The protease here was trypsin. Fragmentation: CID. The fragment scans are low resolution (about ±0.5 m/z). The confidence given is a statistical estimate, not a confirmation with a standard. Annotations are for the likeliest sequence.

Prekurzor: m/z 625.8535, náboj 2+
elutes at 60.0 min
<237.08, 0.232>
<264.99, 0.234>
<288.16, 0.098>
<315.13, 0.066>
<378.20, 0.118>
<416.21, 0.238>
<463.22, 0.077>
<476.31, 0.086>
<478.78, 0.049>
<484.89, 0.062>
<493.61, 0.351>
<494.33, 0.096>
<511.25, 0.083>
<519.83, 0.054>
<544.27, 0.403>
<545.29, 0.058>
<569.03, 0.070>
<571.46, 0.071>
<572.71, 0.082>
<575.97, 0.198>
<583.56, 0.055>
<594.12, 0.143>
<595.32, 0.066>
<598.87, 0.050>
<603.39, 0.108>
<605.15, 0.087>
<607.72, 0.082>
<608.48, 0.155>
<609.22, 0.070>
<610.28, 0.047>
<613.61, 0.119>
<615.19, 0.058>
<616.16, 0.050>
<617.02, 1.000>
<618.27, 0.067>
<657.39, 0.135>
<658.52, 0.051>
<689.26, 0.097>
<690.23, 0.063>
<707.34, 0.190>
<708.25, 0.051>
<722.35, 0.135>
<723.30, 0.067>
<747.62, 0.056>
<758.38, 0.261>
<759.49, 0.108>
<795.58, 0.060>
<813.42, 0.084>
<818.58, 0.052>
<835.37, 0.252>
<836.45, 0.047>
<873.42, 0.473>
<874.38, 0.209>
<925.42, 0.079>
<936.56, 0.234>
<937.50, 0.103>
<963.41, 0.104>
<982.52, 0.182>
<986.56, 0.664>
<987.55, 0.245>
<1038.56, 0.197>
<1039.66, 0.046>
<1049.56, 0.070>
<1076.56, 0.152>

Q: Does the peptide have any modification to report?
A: No reportable modification.

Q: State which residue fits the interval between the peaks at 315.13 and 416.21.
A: A gap of 101.08 fits threonine (T), residue mass 101.05.

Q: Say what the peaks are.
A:
m/z 476.31: y4
m/z 722.35: y6
m/z 835.37: y7
m/z 936.56: y8
m/z 1049.56: y9
m/z 569.03: y10(2+)
m/z 315.13: b3
m/z 416.21: b4
m/z 511.25: b5-H2O
m/z 758.38: b7-NH3
m/z 986.56: b9-NH3
m/z 1076.56: a10
m/z 617.02: precursor-H2O(2+)
m/z 723.30: y6 13C
m/z 759.49: b7-NH3 13C
m/z 836.45: y7 13C
m/z 937.50: y8 13C
m/z 987.55: b9-NH3 13C

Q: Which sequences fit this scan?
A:
* NSLTLVFVETK (0.99)

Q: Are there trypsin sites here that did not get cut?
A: No missed cleavages.